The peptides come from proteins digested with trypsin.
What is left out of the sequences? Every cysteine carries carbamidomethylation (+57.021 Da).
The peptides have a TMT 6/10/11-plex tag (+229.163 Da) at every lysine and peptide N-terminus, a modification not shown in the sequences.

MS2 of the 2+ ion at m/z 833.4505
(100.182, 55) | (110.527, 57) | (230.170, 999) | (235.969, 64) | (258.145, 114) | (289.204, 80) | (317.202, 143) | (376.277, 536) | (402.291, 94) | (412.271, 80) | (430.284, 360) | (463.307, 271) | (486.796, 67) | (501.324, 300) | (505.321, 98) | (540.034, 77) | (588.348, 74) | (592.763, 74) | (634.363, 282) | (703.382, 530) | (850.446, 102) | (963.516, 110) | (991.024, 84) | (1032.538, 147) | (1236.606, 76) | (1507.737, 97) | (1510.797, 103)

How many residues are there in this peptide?
Number of residues: 11.

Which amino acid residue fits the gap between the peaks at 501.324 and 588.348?
Between the peaks lies a gap of 87.024, matching serine (S), for which the residue mass is 87.032.

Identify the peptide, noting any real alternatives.
SLASDITDEQ[Deamidated]K (confidence 99%)

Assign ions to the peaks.
230.17 -> intact tag; 289.20 -> a1; 317.20 -> b1; 376.28 -> y1; 402.29 -> a2; 412.27 -> b2-H2O; 430.28 -> b2; 501.32 -> b3; 505.32 -> y2; 588.35 -> b4; 634.36 -> y3; 703.38 -> b5; 850.45 -> y5; 963.52 -> y6; 1032.54 -> b8; 1236.61 -> y9

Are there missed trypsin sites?
No site was missed.

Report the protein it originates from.
Ribosyldihydronicotinamide dehydrogenase [quinone] (NQO2, P16083), residues 80 to 90.